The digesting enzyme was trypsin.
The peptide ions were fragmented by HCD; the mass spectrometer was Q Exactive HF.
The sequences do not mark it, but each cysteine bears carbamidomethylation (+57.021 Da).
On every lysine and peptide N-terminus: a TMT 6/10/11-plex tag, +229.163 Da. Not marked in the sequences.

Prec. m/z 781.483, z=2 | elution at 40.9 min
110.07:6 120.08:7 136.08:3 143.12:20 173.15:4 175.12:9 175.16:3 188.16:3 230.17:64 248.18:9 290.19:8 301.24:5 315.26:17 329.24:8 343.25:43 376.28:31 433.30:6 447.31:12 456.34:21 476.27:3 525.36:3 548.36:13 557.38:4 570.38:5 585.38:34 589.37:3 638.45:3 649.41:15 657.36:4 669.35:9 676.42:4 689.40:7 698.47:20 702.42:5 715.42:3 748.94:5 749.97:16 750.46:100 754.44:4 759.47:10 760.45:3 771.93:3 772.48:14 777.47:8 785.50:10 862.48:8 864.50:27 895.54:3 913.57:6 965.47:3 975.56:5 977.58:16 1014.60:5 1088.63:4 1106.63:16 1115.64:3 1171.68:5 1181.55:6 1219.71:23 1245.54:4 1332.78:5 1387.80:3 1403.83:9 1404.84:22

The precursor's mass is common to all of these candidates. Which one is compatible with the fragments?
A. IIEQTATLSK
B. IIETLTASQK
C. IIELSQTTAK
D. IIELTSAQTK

C
Matching b and y ions: 7 for A, 7 for B, 16 for C and 10 for D.

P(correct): 99%
Peak assignments:
whole tag: 230.17
a1+: 315.26
b1+: 343.25
y1+: 376.28
y2+: 447.31
b2+: 456.34
y3+: 548.36
a3+: 557.38
b3+: 585.38
y4+: 649.41
b4+: 698.47
prec-H2O++: 772.48
y5+: 777.47
b5+: 785.50
y6+: 864.50
b6+: 913.57
y7+: 977.58
b7+: 1014.60
y8+: 1106.63
y9+: 1219.71